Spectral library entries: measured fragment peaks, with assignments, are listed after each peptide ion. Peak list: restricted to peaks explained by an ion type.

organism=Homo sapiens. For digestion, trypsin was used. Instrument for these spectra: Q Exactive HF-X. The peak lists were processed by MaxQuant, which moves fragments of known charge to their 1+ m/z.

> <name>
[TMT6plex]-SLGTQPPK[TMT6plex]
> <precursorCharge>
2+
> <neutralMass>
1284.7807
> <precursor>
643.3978
| m/z | norm. int. | label |
| :--- | :--- | :--- |
| 101.07 | 5 | Q immonium |
| 230.17 | 100 | tag ion |
| 289.21 | 7 | a1+ |
| 317.20 | 26 | b1+ |
| 376.28 | 46 | y1+ |
| 402.29 | 7 | a2+ |
| 430.29 | 12 | b2+ |
| 473.33 | 28 | y2+ |
| 487.31 | 13 | b3+ |
| 560.36 | 6 | a4+ |
| 570.38 | 58 | y3+ |
| 588.36 | 16 | b4+ |
| 681.42 | 6 | y4-NH3+ |
| 688.42 | 12 | a5+ |
| 698.41 | 5 | b5-H2O+ |
| 716.42 | 30 | b5+ |
| 856.51 | 5 | y6+ |
| 1285.79 | 66 | precursor+ |
Estimated confidence: confident